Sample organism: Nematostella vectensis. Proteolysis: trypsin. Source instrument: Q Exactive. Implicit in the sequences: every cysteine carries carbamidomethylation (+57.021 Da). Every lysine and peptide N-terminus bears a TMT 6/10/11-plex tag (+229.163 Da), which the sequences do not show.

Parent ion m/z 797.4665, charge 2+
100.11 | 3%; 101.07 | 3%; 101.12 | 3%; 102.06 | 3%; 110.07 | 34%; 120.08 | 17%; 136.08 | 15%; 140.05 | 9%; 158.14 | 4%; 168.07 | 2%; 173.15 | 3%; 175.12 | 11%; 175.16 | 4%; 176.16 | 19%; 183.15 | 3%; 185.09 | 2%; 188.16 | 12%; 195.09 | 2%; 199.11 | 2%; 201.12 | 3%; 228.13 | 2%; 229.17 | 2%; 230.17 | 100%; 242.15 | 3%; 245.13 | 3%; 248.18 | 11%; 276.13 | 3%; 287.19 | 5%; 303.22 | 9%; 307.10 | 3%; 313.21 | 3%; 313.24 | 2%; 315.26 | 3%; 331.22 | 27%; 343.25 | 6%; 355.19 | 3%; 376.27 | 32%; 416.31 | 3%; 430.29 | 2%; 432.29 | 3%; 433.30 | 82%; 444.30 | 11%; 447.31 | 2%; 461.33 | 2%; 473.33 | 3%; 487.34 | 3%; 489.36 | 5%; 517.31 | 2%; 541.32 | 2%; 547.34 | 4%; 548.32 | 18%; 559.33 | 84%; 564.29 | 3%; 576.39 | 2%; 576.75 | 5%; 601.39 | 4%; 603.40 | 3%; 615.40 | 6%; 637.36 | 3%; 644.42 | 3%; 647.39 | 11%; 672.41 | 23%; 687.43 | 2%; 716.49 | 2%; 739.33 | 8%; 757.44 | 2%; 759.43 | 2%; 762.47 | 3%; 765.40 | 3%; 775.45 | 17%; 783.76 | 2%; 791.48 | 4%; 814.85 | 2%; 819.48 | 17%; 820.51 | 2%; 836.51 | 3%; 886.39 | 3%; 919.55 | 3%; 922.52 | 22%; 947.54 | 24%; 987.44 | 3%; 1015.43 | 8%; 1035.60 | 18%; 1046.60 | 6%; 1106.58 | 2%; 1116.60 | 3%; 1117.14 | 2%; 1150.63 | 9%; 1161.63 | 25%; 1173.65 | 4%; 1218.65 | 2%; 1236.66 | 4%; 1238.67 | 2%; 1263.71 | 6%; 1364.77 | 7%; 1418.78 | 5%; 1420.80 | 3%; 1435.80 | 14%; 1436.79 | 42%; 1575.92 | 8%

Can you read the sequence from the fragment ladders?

The precursor m/z of 797.4665 at charge 2+ translates to a neutral mass of 1592.918 Da.

Take water plus a proton (19.018) as the start and read the y series from the C-terminus:
y1 376.27: +357.25 = K(+229.16)
y2 433.30: +57.03 = G
y3 548.32: +115.02 = D
y4 647.39: +99.07 = V
y5 775.45: +128.06 = Q
y6 922.52: +147.07 = F
y7 1035.60: +113.08 = L/I
y8 1150.63: +115.03 = D
y9 1263.71: +113.08 = L/I
Last y ion to whole peptide (MH+): 330.22 = T with the terminal +229.16

The b-ion series, read from the N-terminus, with a start of 1.007 (one proton):
b1 331.22: +330.21 = T with the terminal +229.16
b2 444.30: +113.08 = L/I
b3 559.33: +115.03 = D
b4 672.41: +113.08 = L/I
b5 819.48: +147.07 = F
b6 947.54: +128.06 = Q
b7 1046.60: +99.06 = V
b8 1161.63: +115.03 = D
b9 1218.65: +57.02 = G
Between the last b ion and the whole peptide (MH+ - H2O): 357.27 = K(+229.16)

Spectrum assigned to TLDIFQVDGK (calc. 1592.918 Da). Telling L from I takes more than these masses.

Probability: 0.99
What each peak is: {"y1+": 376.27, "y2+": 433.30, "y3+": 548.32, "y4+": 647.39, "y5+": 775.45, "y6+": 922.52, "y7+": 1035.60, "y8+": 1150.63, "y9+": 1263.71, "b1+": 331.22, "b2+": 444.30, "b3+": 559.33, "b4+": 672.41, "b5+": 819.48, "b6+": 947.54, "b7+": 1046.60, "b8+": 1161.63, "b9+": 1218.65, "y5-H2O+": 757.44, "b3-H2O+": 541.32, "a1+": 303.22, "a2+": 416.31, "a4+": 644.42, "a5+": 791.48, "a6+": 919.55, "internal-QV": 228.13, "internal-FQ": 276.13, "Q immonium": 101.07, "F immonium": 120.08, "whole tag": 230.17}